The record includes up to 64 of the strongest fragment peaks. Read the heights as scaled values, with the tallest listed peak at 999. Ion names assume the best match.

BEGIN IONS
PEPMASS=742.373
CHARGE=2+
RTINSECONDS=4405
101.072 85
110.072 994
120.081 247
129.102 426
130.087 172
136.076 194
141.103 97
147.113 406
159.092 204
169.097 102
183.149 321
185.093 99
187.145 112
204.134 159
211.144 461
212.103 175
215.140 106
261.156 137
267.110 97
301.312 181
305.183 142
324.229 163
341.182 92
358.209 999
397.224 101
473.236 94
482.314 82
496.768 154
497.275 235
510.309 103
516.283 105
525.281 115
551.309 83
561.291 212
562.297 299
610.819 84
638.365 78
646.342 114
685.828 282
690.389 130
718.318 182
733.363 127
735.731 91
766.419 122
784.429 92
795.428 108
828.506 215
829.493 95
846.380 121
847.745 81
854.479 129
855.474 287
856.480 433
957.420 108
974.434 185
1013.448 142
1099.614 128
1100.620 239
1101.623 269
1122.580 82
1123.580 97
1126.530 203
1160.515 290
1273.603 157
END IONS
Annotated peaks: 147.113 = y_1; 261.156 = y_2; 358.209 = y_3; 473.236 = y_4; 718.318 = y_7; 846.380 = y_8; 974.434 = y_9; 1160.515 = y_10; 1273.603 = y_11; 685.828 = y_12++; 211.144 = b_2; 324.229 = b_3; 510.309 = b_4; 638.365 = b_5; 766.419 = b_6; 1126.530 = b_10; 129.102 = y_1-H2O; 130.087 = y_1-NH3; 341.182 = y_3-NH3; 957.420 = y_9-NH3; 183.149 = a_2; 482.314 = a_4; 733.363 = parent-H2O++; 212.103 = int PN; 397.224 = int PLW; 525.281 = int PLWQ; 101.072 = Q immonium; 159.092 = W immonium
Proposed peptide: LPLWQQACADPNK 0.99
Elemental formula: C66H102N18O19S
Calculated mass: 1482.7289 Da
Bonds covered: 10 of 12
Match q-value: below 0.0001
From protein: BAR/IMD domain-containing adapter protein 2 (Baiap2, Q8BKX1)
Organism: Mus musculus
Observed mass: 1482.731 Da
Stretches of unproven order: A7-A9

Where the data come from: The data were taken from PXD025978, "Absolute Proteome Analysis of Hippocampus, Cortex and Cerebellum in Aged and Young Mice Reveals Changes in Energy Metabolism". This one is from Mus musculus. Sample conditions: strain: C57BL/10J; extract: SDS lysate, MED FASP LysC and trypsin digest. Proteins were subjected to digestion with trypsin. Fragmentation: HCD; instrument: Q Exactive HF.